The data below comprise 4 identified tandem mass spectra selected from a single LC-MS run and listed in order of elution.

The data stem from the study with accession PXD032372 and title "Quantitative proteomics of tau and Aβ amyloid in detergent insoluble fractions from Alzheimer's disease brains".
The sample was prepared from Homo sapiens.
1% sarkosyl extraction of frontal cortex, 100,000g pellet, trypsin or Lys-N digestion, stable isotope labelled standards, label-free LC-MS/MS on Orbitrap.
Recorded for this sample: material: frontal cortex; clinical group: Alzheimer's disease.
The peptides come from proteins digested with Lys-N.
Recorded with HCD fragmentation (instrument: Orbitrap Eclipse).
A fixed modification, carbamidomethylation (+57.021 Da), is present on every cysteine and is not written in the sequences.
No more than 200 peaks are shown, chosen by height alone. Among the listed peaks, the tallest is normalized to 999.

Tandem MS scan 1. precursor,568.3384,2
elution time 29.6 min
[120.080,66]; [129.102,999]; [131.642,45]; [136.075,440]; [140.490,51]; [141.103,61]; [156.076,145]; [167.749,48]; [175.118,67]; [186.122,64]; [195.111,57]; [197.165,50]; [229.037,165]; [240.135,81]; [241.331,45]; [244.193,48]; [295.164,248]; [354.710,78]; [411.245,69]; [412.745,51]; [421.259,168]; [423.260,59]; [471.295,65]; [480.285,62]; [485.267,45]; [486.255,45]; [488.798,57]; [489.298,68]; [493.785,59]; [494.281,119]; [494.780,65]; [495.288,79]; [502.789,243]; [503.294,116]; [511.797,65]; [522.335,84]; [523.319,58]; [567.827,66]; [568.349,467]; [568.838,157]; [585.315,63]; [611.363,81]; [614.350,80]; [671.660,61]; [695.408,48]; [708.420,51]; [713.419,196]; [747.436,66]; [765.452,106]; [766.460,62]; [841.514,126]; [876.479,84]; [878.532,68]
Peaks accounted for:
- y2 +YL, 295.164
- y3 +K, 423.260
- y4 +V, 522.335
- y6 +KD, 765.452
- y7 +I, 878.532
- b5, 614.350
- b6 +V, 713.419
- b7 +K, 841.514
- b7^2, 421.259
- b8^2 +Y, 502.789
- y6-H2O, 747.436
- b2-H2O, 240.135
- b6-H2O, 695.408
- b7-NH3^2, 412.745
- b8-H2O^2, 493.785
- b8-NH3^2, 494.281
- internal KDVK, 471.295
- internal EIKD, 486.255
- imm Y, 136.075
- b8-NH3^2 M+1, 494.780
- b8^2 M+1, 503.294
- y6 M+1, 766.460
Suggested sequence: KEIKDVKYL
Confidence: 99%
Next best: n/a
Mods: none | Elemental formula: C53H90N12O15 | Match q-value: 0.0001 | Protein: Cell adhesion molecule 2 (CADM2, Q8N3J6) | Observed mass: 1134.662 Da | Residues the ladder does not order: K1-E2, K4-D5

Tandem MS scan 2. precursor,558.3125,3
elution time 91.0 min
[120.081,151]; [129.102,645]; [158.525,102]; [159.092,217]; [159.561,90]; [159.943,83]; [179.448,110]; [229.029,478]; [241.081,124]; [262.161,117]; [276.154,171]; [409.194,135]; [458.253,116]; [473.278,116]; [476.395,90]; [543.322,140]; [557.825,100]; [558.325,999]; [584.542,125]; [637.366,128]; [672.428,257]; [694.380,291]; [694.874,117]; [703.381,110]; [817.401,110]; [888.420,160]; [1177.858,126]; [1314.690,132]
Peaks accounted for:
- y2 +KE, 276.154
- y6, 672.428
- b4, 458.253
- b7 +CQA, 817.401
- b7^2, 409.194
- b8 +A, 888.420
Suggested sequence: KESLCQAALGLILKE
Confidence: 90%
Next best: n/a
Mods: only the fixed ones | Elemental formula: C73H129N19O23S | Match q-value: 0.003 | Protein: Methylcrotonoyl-CoA carboxylase subunit alpha, mitochondrial (MCCC1, Q96RQ3) | Observed mass: 1671.916 Da | Residues the ladder does not order: K1-L4, C5-A7, G10-L13, K14-E15

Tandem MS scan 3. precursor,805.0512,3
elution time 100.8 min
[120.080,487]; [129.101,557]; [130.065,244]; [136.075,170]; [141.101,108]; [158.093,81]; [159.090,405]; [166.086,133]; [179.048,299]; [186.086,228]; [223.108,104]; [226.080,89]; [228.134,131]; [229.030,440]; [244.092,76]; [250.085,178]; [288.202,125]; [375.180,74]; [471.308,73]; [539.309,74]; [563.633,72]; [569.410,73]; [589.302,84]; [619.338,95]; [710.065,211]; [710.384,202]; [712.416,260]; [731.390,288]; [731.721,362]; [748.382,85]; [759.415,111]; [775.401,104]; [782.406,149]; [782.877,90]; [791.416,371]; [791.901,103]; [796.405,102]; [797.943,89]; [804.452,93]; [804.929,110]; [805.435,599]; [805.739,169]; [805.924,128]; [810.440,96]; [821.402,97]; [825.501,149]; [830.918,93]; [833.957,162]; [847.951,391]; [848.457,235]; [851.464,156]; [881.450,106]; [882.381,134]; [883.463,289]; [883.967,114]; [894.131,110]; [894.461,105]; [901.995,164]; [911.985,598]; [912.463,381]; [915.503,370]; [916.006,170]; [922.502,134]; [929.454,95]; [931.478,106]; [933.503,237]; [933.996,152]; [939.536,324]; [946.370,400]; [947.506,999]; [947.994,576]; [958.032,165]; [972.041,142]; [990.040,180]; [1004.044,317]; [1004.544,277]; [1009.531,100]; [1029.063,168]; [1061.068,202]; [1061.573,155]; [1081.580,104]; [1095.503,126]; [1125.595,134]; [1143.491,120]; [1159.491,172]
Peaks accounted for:
- y1 +C, 179.048
- y2 +A, 250.085
- y7, 946.370
- y9 +NV, 1159.491
- b6, 712.416
- b7 +I, 825.501
- b8 +N, 939.536
- y7-CH4SO, 882.381
- b8-NH3, 922.502
- imm Y, 136.075
- imm W, 159.090
Suggested sequence: KAIWNVINWENVTERYM(ox)AC
Confidence: 90%
Next best: n/a
Mods: oxidation on M17 | Elemental formula: C107H161N29O31S2 | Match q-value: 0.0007 | Protein: Superoxide dismutase [Mn], mitochondrial (SOD2, P04179) | Observed mass: 2412.132 Da | Residues the ladder does not order: K1-V6, W9-E10, N11-V12, T13-M17

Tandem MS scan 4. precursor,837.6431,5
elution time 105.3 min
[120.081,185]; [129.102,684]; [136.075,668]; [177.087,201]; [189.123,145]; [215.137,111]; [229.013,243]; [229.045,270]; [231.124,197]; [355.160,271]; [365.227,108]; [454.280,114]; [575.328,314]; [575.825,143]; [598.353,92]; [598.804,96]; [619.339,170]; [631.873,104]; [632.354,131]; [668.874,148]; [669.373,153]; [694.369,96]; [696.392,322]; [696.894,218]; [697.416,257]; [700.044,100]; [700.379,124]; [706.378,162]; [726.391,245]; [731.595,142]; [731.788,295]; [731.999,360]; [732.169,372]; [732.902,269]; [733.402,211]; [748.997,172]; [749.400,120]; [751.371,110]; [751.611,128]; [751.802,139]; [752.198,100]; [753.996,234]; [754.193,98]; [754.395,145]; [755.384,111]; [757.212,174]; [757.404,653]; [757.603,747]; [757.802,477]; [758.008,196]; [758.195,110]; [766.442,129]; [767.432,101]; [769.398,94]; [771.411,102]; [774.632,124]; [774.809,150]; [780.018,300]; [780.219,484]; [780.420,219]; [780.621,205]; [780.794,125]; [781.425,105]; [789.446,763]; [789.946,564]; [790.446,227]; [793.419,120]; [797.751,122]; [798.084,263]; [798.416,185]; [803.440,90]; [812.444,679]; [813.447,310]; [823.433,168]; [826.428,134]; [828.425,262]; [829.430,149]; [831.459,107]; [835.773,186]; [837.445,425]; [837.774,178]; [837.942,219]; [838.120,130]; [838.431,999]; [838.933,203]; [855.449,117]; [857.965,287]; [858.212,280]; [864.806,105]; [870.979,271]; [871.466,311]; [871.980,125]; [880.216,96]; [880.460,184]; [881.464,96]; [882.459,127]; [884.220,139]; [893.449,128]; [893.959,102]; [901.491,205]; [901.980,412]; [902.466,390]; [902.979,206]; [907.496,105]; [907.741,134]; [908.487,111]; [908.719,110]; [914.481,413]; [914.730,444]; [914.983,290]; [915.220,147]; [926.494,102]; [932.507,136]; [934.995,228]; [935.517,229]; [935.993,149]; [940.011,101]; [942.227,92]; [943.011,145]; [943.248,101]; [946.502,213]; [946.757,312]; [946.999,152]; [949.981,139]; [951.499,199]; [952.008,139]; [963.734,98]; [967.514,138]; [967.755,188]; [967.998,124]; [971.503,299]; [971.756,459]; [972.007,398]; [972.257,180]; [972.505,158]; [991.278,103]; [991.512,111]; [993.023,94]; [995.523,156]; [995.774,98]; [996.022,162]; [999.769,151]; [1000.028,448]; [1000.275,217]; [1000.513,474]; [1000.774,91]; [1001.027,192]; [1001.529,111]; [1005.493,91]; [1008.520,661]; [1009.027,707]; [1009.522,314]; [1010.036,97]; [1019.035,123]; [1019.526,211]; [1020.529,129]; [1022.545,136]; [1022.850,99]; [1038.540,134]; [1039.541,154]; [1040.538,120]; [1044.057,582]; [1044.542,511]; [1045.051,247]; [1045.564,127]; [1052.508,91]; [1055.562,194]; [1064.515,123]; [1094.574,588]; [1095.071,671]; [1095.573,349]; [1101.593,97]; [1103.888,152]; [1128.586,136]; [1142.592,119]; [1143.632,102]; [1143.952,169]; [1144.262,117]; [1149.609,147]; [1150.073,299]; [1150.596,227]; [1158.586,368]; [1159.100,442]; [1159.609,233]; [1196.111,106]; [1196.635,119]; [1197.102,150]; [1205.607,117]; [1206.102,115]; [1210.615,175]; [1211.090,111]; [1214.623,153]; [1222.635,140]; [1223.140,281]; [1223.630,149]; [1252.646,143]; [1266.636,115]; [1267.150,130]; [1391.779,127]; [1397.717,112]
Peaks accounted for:
- y2 +LG, 189.123
- y14^2, 828.425
- y15^2 +F, 901.980
- y16^2 +V, 951.499
- y17^2 +N, 1008.520
- y18^2 +A, 1044.057
- y19^2 +T, 1094.574
- y20^2 +Q, 1158.586
- y21^2 +Q, 1222.635
- b5, 598.353
- b6 +V, 697.416
- b7 +D, 812.444
- b9 +PE, 1038.540
- b11^2 +KA, 619.339
- b12^2 +V, 668.874
- b13^2 +Q, 732.902
- b14^2 +L, 789.446
- b15^2 +Y, 870.979
- b16^2 +Q, 934.995
- b18^3 +QT, 700.044
- y15-NH3^2, 893.449
- y16-NH3^2, 943.011
- y17-NH3^2, 1000.028
- y20-NH3^2, 1150.073
- b10-NH3, 1149.609
- b16-NH3^2, 926.494
- imm F, 120.081
- imm Y, 136.075
- b12^2 M+1, 669.373
- b18^3 M+1, 700.379
- b13^2 M+1, 733.402
- b14^2 M+1, 789.946
- b14^2 M+2, 790.446
- b7 M+1, 813.447
- y16^2 M+1, 952.008
- y17^2 M+1, 1009.027
- y17^2 M+2, 1009.522
- b9 M+1, 1039.541
- b9 M+2, 1040.538
- y19^2 M+1, 1095.071
- y19^2 M+2, 1095.573
- y21^2 M+1, 1223.140
Suggested sequence: KLIENVDPEKAVQLYQQTANVFENEERLRQAVELLG
Confidence: 90%
Next best: n/a
Mods: none | Elemental formula: C184H299N51O60 | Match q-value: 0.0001 | Protein: Gamma-soluble NSF attachment protein (NAPG, Q99747) | Observed mass: 4183.179 Da | Residues the ladder does not order: K1-N5, P8-E9, K10-A11, E23-L34, L35-G36